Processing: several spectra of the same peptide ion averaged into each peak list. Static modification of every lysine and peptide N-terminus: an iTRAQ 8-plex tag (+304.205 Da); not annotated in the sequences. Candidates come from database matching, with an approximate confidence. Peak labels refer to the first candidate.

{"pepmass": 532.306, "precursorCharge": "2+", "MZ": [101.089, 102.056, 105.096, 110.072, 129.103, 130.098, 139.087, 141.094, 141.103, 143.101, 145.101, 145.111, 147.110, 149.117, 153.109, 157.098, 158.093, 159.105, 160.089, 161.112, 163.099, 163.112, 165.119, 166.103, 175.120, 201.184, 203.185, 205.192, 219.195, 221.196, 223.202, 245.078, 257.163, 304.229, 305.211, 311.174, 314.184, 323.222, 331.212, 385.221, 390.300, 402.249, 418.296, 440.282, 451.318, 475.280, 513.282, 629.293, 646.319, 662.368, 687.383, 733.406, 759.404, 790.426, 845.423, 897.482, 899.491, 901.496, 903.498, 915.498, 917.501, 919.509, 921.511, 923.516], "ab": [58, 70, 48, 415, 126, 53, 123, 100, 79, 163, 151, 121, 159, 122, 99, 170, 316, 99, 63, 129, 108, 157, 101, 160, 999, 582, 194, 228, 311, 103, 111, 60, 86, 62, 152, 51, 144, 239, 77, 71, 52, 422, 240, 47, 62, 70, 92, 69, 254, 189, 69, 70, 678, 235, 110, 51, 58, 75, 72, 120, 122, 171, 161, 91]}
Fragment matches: 175.12 (y1), 402.25 (y4), 158.09 (y1-NH3), 646.32 (y6), 418.30 (b1), 790.43 (b5), 662.37 (b3), 305.21 (tag ion), 314.18 (y3-NH3), 513.28 (y5-H2O), 257.16 (y2-NH3), 331.21 (y3), 385.22 (y4-NH3), 733.41 (b4), 102.06 (imm E), 629.29 (y6-NH3), 390.30 (a1)
Putative peptide: LDEAGVR
Confidence in the match: 60%
Close rivals: LEDAGVR (35%)

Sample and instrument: Derived from Escherichia coli. Peptide fragmentation: HCD.